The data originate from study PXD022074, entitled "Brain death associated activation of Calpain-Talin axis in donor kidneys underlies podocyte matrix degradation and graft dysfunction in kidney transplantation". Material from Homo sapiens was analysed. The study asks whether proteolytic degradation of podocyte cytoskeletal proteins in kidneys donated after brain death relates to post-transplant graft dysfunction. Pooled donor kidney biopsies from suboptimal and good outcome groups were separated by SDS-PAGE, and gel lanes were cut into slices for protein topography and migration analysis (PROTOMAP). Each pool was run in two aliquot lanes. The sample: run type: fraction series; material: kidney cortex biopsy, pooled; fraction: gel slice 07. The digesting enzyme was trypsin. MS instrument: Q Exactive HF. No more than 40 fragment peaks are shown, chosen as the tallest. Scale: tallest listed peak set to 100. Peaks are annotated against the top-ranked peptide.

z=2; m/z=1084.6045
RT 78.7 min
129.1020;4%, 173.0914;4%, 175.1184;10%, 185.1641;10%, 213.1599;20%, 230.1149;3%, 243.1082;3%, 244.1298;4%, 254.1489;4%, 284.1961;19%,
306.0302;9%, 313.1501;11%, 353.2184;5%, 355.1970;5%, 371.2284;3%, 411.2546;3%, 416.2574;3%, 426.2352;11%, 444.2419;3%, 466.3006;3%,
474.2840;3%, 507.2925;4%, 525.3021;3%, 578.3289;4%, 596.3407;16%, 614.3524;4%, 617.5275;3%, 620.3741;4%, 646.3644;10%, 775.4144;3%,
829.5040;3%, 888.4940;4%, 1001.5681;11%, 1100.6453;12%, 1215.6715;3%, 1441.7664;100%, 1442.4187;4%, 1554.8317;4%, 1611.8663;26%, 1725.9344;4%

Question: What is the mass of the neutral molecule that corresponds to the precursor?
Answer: In daltons, 2167.194, from (m/z − 1.00728) × 2.

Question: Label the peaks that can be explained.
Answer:
y1 175.1184
y3 416.2574
y5 646.3644
y6 775.4144
y7 888.4940
y8 1001.5681
y9 1100.6453
y10 1215.6715
y12 1441.7664
y13 1554.8317
y14 1611.8663
b2 173.0914
b3 244.1298
b5 444.2419
b7 614.3524
b4-H2O 313.1501
b5-H2O 426.2352
b7-H2O 596.3407
VL-CO internal 185.1641
VL internal 213.1599
AAS internal 230.1149
LLG internal 284.1961
SLLG internal 371.2284

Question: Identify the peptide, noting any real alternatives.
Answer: TAASLLGLPEDVLLEMVQIR (prob. 0.99)

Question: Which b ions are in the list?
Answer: b2, b3, b5 and b7.

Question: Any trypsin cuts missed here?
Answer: The peptide contains none.

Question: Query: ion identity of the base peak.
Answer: At m/z 1441.7664: y12, corresponding to the last 12 residues (PEDVLLEMVQIR), charge 1+.

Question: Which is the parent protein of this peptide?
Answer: Unconventional myosin-XIX (MYO19, Q96H55), residues 333 to 352.